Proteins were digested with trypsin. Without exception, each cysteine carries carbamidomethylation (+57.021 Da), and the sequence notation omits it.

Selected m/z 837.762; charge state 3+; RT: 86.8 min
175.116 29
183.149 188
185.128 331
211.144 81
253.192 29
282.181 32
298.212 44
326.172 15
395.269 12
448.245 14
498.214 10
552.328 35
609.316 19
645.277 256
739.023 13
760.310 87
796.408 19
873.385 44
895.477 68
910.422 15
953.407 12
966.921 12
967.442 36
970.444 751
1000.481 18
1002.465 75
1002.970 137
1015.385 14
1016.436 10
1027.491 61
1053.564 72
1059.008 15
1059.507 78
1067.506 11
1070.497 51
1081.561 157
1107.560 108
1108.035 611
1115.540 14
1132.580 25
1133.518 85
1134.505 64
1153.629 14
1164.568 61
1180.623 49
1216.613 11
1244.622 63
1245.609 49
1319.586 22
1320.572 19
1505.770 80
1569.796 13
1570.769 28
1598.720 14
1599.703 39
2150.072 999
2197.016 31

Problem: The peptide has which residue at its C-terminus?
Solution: R, arginine.

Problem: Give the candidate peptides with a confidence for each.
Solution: ALLPIANRPM(+15.99)VWYPLDFCYR
Posterior probability: 99%
Alternative assignments: none in contention

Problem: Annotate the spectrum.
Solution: {"y1": 175.116, "b2": 185.128, "internal PIA": 282.181, "b3": 298.212, "internal PLD": 326.172, "b4": 395.269, "y3": 498.214, "internal PIANR": 552.328, "y4": 645.277, "y5": 760.310, "y6": 873.385, "y7-NH3": 953.407, "y7": 970.444, "y15++": 1002.465, "y15++ iso1": 1002.970, "y16++": 1059.008, "y8": 1133.518, "y9": 1319.586, "y17-CH4SO": 2150.072, "y17-NH3": 2197.016}

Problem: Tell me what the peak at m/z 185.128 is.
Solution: Peak m/z 185.128 -> b2: the first 2 residues (AL), charge 1+.